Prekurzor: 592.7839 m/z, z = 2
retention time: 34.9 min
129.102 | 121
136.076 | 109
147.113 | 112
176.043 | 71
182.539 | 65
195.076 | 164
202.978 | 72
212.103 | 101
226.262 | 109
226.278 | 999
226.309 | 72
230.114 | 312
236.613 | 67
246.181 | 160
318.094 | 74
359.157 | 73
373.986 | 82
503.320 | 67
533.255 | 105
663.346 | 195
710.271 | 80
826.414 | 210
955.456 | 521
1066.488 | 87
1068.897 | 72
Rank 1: TQEYC(+57.02)TGVVK, 99%
Monoisotopic mass: 1183.5543 Da
Precursor error: -0.9 ppm
Share of listed intensity explained: 53%
Backbone bonds with an ion: 6 of 9
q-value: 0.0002
Protein match: argininosuccinate synthase (CHLRE_09g416050v5, A8J506)
Residues: 371-380
Protein's organism: Chlamydomonas reinhardtii
Annotation: y1 at 147.113, y2 at 246.181, y5 at 503.320, y6 at 663.346, y7 at 826.414, y8 at 955.456, b2 at 230.114, b3 at 359.157, y1-H2O at 129.102, y9-NH3 at 1066.488, y9-H2O²⁺ at 533.255, b2-H2O at 212.103, imm(Y) at 136.076

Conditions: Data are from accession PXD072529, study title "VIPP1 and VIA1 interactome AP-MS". Species listed for the study: Synechocystis sp. PCC 6803 and Chlamydomonas reinhardtii. Experimental condition: extract: co-immunoprecipitation eluate, in-gel trypsin digest. The peptides result from digestion with trypsin. Fragmentation used: HCD.